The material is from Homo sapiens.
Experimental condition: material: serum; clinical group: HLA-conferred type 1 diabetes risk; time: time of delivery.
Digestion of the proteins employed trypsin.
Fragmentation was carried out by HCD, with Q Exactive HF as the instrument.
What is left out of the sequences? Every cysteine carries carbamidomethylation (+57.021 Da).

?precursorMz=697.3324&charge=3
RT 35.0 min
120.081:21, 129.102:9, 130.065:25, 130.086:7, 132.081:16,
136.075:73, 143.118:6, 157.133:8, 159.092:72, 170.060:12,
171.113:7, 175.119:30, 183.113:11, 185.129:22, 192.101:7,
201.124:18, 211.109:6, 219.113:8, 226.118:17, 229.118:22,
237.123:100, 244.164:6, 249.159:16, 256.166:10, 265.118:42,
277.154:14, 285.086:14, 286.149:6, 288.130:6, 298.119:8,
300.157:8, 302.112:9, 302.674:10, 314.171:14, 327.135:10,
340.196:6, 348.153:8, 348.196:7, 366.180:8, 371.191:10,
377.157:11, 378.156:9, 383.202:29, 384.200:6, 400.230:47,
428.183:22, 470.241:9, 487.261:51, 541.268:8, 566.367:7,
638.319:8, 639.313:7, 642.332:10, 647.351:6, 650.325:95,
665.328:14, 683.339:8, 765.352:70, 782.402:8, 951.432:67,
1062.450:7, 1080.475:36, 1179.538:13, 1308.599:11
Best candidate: TYYIAAVEVEWDYSPQR [0.99]
Modified residues: none; Elemental formula: C97H136N22O30; Calculated mass: 2088.9793 Da; Precursor error: -1.9 ppm; Bonds covered: 13 of 16; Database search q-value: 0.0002; Protein match: Ceruloplasmin (CP, P00450); Taxon: Homo sapiens; Order not fixed by the main ion series: T1-Y2, P15-Q16
Annotation: {"136.075": "Y immonium", "143.118": "int. AV-CO", "157.133": "int. IA-CO", "159.092": "W immonium", "171.113": "int. AV", "175.119": "y1", "185.129": "int. IA", "201.124": "int. VE-CO", "211.109": "int. VE-H2O", "226.118": "int. PQ", "229.118": "int. VE", "237.123": "a2", "249.159": "int. YI-CO", "256.166": "int. IAA", "265.118": "b2", "277.154": "int. YI", "286.149": "y2-NH3", "300.157": "int. AVE", "302.112": "int. WD", "327.135": "int. YY", "348.153": "int. YSP", "371.191": "int. AAVE", "383.202": "y3-NH3", "400.230": "y3", "428.183": "b3", "470.241": "y4-NH3", "487.261": "y4", "541.268": "b4", "650.325": "y5", "665.328": "b6-H2O", "683.339": "b6", "765.352": "y6", "782.402": "b7", "951.432": "y7", "1080.475": "y8", "1179.538": "y9"}